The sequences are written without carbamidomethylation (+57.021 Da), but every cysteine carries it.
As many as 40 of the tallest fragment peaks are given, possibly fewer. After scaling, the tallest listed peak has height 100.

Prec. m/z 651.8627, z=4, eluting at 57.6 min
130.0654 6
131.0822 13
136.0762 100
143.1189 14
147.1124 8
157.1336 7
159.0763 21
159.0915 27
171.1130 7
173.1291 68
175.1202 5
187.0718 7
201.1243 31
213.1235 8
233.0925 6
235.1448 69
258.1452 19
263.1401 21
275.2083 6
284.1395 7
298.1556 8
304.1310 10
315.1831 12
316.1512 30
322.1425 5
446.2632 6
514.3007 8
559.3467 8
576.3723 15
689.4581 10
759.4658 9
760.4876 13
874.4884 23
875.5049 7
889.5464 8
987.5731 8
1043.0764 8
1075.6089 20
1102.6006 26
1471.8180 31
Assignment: VYSAVADLWKPWLGEEAISTLKK - 90%
Theoretical neutral mass: 2603.3999 Da; Precursor error: +8.3 ppm; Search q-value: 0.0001; Source protein: Cyclic GMP-AMP phosphodiesterase SMPDL3A (Smpdl3a, P70158); Residues: 164-186; Organism: Mus musculus; Precursor neutral mass: 2603.422 Da; Residues whose order the peaks leave open: V1-Y2, S3-V5, A6-K10, P11-L13, G14-E15, S19-L21
Assignments:
- 131.0822: internal-SA-CO
- 136.0762: immonium Y
- 143.1189: internal-AV-CO
- 147.1124: y1
- 159.0763: internal-SA
- 159.0915: immonium W
- 171.1130: internal-AV
- 187.0718: internal-AD
- 235.1448: a2
- 258.1452: internal-SAV
- 263.1401: b2
- 275.2083: y2
- 284.1395: internal-PW
- 304.1310: internal-YSA-H2O
- 315.1831: internal-WK
- 322.1425: internal-YSA
- 559.3467: y5-NH3
- 576.3723: y5
- 689.4581: y6
- 760.4876: y7
- 889.5464: y8
- 1043.0764: y18 2+
- 1075.6089: y10
- 1471.8180: y13
Another precursor seems to contribute: SLDLDSIIAEVK (2+), giving b2 201.1243, b3 316.1512, y4 446.2632, y7 759.4658, y8 874.4884, y9 987.5731, y10 1102.6006

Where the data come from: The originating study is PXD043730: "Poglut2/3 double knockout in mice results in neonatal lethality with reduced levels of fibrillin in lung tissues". Species: Mus musculus. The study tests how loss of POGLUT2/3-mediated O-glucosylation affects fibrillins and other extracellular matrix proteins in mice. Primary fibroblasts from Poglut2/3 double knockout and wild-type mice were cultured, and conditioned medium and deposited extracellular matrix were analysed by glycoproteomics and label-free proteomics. Protein cleavage by trypsin. Tandem mass spectra were obtained on Q Exactive by means of HCD fragmentation.